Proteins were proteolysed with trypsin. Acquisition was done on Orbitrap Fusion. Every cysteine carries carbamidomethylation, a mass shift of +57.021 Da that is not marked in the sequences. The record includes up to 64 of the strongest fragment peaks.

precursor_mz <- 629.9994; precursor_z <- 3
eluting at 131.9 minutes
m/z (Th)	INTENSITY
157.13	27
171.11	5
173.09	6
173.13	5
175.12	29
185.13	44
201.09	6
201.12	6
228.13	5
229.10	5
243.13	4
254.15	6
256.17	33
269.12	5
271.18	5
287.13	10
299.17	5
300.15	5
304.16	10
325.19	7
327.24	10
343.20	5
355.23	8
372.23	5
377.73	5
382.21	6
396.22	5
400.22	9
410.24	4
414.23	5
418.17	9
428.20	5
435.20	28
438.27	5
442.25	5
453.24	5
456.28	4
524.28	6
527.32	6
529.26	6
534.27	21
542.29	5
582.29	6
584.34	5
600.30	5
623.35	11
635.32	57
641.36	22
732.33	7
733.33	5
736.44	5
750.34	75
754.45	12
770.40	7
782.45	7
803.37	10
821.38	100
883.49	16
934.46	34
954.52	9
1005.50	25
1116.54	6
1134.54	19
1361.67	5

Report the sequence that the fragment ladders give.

Precursor (3+) at m/z 629.9994: neutral mass 1886.976 Da.

y series from the C-terminal end, starting value H2O + H+ (19.018):
y1 175.12: +156.10 = R
y2 304.16: +129.04 = E
y3 435.20: +131.04 = M
y4 534.27: +99.07 = V
y5 635.32: +101.05 = T
y6 750.34: +115.02 = D
y7 821.38: +71.04 = A
y8 934.46: +113.08 = L/I
y9 1005.50: +71.04 = A
y10 1134.54: +129.04 = E
y ion 1361.67: +227.13 = a gap consistent with A + R, or L/I + N, or Q + V
End of the y ladder to MH+: 526.31 = an unread stretch

b series, N-terminal residue first, counted from a proton (1.007):
b2 185.13: +184.12 = a gap consistent with A + L/I
b3 256.17: +71.04 = A
b4 355.23: +99.06 = V
b5 456.28: +101.05 = T
b6 527.32: +71.04 = A
b7 584.34: +57.02 = G
b8 641.36: +57.02 = G
b9 754.45: +113.09 = L/I
b10 883.49: +129.04 = E
b11 954.52: +71.03 = A

These steps get as far as <184.12>AVTAGGLEALADTVMER, leaving the gaps open. L stands for leucine or isoleucine, which have the same mass.

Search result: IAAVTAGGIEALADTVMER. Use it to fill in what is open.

184.12 = IA (calculated 184.121)
Whole peptide: calculated 1886.977 Da, measured 1886.976.

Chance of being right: 99%
Peak labels: 157.13 = a2; 171.11 = int. AV; 173.09 = int. TA; 173.13 = int. VT-CO; 175.12 = y1; 185.13 = b2; 201.09 = int. EA; 201.12 = int. VT; 228.13 = int. GGI; 243.13 = int. IE; 256.17 = b3; 287.13 = y2-NH3; 299.17 = int. AGGI; 300.15 = int. GIE; 304.16 = y2; 327.24 = a4; 343.20 = int. AAVT; 355.23 = b4; 418.17 = y3-NH3; 435.20 = y3; 438.27 = b5-H2O; 456.28 = b5; 527.32 = b6; 534.27 = y4; 584.34 = b7; 623.35 = b8-H2O; 635.32 = y5; 641.36 = b8; 732.33 = y6-H2O; 736.44 = b9-H2O; 750.34 = y6; 754.45 = b9; 803.37 = y7-H2O; 821.38 = y7; 883.49 = b10; 934.46 = y8; 954.52 = b11; 1005.50 = y9; 1116.54 = y10-H2O; 1134.54 = y10; 1361.67 = y13